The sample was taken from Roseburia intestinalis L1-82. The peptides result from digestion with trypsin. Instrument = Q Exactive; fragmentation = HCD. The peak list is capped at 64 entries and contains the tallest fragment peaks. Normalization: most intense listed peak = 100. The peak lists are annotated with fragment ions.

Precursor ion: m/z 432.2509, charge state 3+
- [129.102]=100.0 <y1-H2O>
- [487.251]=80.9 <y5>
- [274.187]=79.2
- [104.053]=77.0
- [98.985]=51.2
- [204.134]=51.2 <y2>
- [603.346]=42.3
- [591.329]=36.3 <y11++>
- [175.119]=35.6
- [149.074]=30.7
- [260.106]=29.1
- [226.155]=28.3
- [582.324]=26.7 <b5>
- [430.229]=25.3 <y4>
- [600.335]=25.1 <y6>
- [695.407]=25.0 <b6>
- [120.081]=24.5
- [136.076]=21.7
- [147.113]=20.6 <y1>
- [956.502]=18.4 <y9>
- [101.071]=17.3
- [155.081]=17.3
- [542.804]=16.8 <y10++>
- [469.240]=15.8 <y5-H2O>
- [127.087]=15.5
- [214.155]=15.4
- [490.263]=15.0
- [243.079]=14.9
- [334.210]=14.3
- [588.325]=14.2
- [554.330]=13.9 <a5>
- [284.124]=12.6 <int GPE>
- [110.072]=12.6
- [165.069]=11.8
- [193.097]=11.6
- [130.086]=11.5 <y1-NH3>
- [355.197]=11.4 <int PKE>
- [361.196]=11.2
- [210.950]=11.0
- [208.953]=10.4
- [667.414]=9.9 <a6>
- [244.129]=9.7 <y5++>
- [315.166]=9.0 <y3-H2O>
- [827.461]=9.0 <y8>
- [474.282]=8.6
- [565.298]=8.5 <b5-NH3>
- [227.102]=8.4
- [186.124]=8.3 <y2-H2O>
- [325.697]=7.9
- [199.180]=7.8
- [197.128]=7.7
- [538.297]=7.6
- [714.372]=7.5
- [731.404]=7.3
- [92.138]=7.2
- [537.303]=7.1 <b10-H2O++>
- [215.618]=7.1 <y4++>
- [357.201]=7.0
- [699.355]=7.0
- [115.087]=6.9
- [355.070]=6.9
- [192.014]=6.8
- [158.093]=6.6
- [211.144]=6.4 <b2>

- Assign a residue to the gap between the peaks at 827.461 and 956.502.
  The two peaks differ by 129.041; this matches glutamate (E), residue mass 129.043.

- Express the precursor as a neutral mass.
  It is 1293.731 Da, since (m/z − 1.00728) × 3 gives that value.

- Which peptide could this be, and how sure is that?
  IPKENLLGPEGK - 0.99

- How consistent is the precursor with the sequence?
  Against the calculated m/z of 432.2504, the error is +1.2 ppm.

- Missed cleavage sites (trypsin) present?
  It contains 1, located after K3.